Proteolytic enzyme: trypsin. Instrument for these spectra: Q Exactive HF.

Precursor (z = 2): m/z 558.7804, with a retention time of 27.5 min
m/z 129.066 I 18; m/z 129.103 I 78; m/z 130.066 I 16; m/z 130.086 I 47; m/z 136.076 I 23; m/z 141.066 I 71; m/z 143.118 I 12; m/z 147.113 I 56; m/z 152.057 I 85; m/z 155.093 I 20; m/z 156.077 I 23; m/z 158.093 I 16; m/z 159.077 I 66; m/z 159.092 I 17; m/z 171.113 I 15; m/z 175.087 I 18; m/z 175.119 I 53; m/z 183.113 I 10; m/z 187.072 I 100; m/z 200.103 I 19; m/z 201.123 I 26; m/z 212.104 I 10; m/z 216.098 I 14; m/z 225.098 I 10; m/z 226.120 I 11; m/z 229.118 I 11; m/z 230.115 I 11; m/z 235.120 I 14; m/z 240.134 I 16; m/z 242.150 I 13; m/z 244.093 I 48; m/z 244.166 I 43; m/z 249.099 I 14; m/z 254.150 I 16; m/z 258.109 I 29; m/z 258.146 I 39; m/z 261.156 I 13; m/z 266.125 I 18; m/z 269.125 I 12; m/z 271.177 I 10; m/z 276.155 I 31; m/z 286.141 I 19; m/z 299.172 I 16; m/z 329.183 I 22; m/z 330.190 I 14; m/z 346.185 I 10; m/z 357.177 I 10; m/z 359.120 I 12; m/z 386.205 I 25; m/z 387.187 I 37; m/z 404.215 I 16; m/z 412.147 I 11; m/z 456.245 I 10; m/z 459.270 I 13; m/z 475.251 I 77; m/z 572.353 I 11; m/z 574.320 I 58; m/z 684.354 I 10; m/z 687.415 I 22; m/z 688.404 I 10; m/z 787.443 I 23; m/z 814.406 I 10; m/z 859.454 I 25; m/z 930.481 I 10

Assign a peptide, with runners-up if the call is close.
ADAGDIVAQEK (prob. 0.99)

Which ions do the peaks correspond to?
int AG	129.07
y1-H2O	129.10
y1-NH3	130.09
int VA-CO	143.12
y1	147.11
a2	159.08
int VA	171.11
b2	187.07
int AQ	200.10
int DI-CO	201.12
int DI	229.12
a3	230.12
int DAG	244.09
b3	258.11
y2-H2O	258.15
y2	276.16
int GDI	286.14
int VAQ	299.17
int AGDI	357.18
int DAGD	359.12
y3-H2O	386.21
y3-NH3	387.19
y3	404.22
b5-H2O	412.15
y4	475.25
y5	574.32
y8	859.45

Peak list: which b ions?
b2 and b3.

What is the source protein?
Bifunctional polymyxin resistance protein ArnA (arnA, B4ETL7, Proteus mirabilis), residues 139 to 149.

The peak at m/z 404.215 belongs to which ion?
m/z 404.215 is assigned as y3, that is, the last 3 residues (QEK), charge 1+.

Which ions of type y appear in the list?
y1, y2, y3, y4, y5 and y8.